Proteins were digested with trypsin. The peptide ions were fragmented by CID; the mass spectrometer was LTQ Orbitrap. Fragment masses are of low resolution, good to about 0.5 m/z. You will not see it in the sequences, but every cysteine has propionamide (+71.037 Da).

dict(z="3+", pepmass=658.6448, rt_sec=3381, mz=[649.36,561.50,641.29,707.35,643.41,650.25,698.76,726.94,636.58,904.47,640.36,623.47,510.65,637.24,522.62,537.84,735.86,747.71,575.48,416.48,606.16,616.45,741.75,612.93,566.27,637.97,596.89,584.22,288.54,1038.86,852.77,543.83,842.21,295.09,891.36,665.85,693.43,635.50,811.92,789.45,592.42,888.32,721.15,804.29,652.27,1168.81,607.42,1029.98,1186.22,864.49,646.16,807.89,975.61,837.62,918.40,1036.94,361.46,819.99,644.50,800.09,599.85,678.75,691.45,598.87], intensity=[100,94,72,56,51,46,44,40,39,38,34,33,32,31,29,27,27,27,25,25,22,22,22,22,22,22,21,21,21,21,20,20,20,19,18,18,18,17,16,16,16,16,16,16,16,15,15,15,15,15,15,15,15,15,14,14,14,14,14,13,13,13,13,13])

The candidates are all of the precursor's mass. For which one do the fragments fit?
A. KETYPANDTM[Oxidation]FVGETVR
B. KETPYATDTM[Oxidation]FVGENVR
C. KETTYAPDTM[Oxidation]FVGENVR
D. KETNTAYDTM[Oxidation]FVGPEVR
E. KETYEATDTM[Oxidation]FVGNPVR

KETYPANDTM[Oxidation]FVGETVR, choice A.

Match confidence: 98%
Peak annotations: y5 = 561.50 | b12(2+) = 707.35 | y13(2+) = 726.94 | b9(2+) = 510.65 | b13(2+) = 735.86 | b10-H2O(2+) = 575.48 | b10(2+) = 584.22 | y7-H2O = 789.45 | b7 = 804.29 | y12(2+) = 678.75